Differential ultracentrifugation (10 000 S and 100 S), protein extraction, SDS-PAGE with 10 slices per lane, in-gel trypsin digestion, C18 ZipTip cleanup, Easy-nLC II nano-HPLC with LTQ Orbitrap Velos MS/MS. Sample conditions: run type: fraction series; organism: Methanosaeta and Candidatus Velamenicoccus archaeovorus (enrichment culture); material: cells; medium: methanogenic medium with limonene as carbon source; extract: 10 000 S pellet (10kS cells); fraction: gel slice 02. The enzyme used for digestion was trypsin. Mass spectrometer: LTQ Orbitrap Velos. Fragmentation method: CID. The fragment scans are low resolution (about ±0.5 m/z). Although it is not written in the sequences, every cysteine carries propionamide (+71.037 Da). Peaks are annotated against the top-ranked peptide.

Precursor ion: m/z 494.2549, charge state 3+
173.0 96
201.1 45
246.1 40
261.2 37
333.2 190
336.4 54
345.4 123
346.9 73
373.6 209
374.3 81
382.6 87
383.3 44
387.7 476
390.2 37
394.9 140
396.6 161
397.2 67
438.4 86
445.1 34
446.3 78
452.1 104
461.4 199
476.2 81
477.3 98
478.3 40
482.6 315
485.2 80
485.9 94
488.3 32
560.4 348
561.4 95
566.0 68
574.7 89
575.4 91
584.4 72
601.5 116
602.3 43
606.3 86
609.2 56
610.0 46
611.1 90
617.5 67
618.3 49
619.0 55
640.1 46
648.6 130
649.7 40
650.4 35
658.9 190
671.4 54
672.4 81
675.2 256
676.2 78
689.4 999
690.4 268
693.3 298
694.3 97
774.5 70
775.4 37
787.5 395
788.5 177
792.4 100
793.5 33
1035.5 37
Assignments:
b2 261.2
y3 333.2
y6^2+ 345.4
b7-H2O^2+ 387.7
b3 390.2
y7^2+ 394.9
y8^2+ 438.4
y4 446.3
b8^2+ 461.4
y5 560.4
y5 13C 561.4
b10-H2O^2+ 566.0
b10^2+ 574.7
b5 606.3
y11^2+ 611.1
b12-H2O^2+ 658.9
y6-H2O 671.4
y6 689.4
y6 13C 690.4
b6 693.3
b6 13C 694.3
b7 792.4
b7 13C 793.5
b9 1035.5
Top candidate: IFETDSVENISVK
Probability: 99%
Also possible: none in contention
Mods: none
Formula: C65H105N15O24
Mass error: -1.9 ppm
Explained intensity: 53%
Bonds covered: 8 of 12
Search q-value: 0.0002
Neutral mass: 1479.743 Da